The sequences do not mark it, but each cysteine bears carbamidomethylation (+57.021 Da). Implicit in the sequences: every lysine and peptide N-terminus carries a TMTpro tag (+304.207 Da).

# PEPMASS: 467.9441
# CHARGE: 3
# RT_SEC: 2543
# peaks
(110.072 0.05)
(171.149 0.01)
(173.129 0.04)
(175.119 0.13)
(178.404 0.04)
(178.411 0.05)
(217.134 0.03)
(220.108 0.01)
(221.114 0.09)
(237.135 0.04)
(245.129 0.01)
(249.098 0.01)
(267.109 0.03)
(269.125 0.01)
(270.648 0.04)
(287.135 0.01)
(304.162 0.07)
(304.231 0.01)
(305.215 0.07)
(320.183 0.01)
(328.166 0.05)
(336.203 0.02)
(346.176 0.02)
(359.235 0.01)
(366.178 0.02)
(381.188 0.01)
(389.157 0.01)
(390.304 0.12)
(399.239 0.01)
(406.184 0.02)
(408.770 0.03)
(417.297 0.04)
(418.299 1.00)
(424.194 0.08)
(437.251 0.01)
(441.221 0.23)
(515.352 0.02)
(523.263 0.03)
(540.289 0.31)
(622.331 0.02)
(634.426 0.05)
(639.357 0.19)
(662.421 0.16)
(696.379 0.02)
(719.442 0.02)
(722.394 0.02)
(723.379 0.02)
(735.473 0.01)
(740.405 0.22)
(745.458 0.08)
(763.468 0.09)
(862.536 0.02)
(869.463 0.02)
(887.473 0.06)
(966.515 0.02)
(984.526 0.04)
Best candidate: LPFTVVHER, probability 99%
Modified residues: only the fixed ones | Elemental formula: C59[13C]7H105N15[15N]2O16 | Precursor error: +0.3 ppm | Explained intensity: 91% | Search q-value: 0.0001 | Protein's organism: Homo sapiens | Neutral mass: 1400.810 Da | Order not fixed by the main ion series: none
Annotated peaks: 110.072 [imm. H]; 175.119 [y1]; 217.134 [int PF-CO]; 221.114 [y3 2+]; 237.135 [int VH]; 245.129 [int PF]; 249.098 [int HE-H2O]; 267.109 [int HE]; 270.648 [y4 2+]; 287.135 [y2-NH3]; 304.162 [y2]; 305.215 [intact tag]; 320.183 [y5 2+]; 328.166 [int PFT-H2O]; 336.203 [int VVH]; 346.176 [int PFT]; 366.178 [int VHE]; 390.304 [a1]; 418.299 [b1]; 424.194 [y3-NH3]; 437.251 [int TVVH]; 441.221 [y3]; 515.352 [b2]; 523.263 [y4-NH3]; 540.289 [y4]; 622.331 [y5-NH3]; 634.426 [a3]; 639.357 [y5]; 662.421 [b3]; 722.394 [y6-H2O]; 723.379 [y6-NH3]; 735.473 [a4]; 740.405 [y6]; 745.458 [b4-H2O]; 763.468 [b4]; 862.536 [b5]; 869.463 [y7-H2O]; 887.473 [y7]; 966.515 [y8-H2O]; 984.526 [y8]

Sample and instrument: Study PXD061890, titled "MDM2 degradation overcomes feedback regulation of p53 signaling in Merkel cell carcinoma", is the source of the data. Taxonomy: Homo sapiens. The digestion used trypsin. The fragmentation method was HCD, and the measurements were made on Orbitrap Fusion Lumos.